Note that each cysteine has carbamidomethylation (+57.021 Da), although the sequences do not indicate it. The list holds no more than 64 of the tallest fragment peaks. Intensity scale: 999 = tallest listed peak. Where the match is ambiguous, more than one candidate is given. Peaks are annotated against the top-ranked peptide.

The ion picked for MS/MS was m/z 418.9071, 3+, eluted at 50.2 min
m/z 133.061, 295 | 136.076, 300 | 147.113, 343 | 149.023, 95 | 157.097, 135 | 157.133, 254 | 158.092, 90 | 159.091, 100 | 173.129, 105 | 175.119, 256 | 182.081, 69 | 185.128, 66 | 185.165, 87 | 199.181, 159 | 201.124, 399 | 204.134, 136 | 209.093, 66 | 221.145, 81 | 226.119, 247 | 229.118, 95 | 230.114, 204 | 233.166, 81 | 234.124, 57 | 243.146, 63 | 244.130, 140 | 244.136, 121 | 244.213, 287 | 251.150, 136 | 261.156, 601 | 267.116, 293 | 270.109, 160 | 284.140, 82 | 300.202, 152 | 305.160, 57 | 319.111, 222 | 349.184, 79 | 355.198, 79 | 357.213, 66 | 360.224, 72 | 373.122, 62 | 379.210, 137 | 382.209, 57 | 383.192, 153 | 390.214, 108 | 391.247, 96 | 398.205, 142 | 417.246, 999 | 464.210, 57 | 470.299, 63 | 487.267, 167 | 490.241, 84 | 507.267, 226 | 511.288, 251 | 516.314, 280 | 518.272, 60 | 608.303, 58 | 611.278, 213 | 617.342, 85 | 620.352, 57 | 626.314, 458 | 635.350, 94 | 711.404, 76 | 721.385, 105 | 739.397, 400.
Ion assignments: 147.113 y(1), 261.156 y(2), 360.224 y(3), 417.246 y(4), 516.314 y(5), 229.118 b(2), 357.213 b(3), 511.288 b(5), 626.314 b(6), 739.397 b(7), 243.146 y(2)-H2O, 244.130 y(2)-NH3, 608.303 b(6)-H2O, 721.385 b(7)-H2O, 201.124 a(2), 711.404 a(7), 270.109 int(PGD), 383.192 int(PGDL), 398.205 int(KPGD)
Best match: DLKPGDLVGVNK
ID confidence: 99%
PTMs: none; Formula: C55H95N15O18; Explained intensity: 45%; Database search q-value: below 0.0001; Organism: Entamoeba histolytica; Neutral mass: 1253.699 Da; Order not fixed by the main ion series: D1-L2, P4-G5
Another precursor seems to contribute: IHPSTVIQGFR, 3+, precursor 418.90. Ions: 175.119 y(1), 251.150 b(2), 379.210 y(3), 507.267 y(4), 620.352 y(5), 635.350 b(6)

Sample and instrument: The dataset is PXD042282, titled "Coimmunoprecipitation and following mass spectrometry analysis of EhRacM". Sampled organism(s): Entamoeba histolytica HM-1:IMSS. Conditions of this sample: strain: HM-1:IMSS; material: trophozoites; genotype: HA-EhRacM overexpression; treatment: DSP crosslinking; medium: BIS medium; extract: anti-HA co-immunoprecipitation eluate. Proteins were digested with trypsin. Instrument: Orbitrap Fusion Lumos.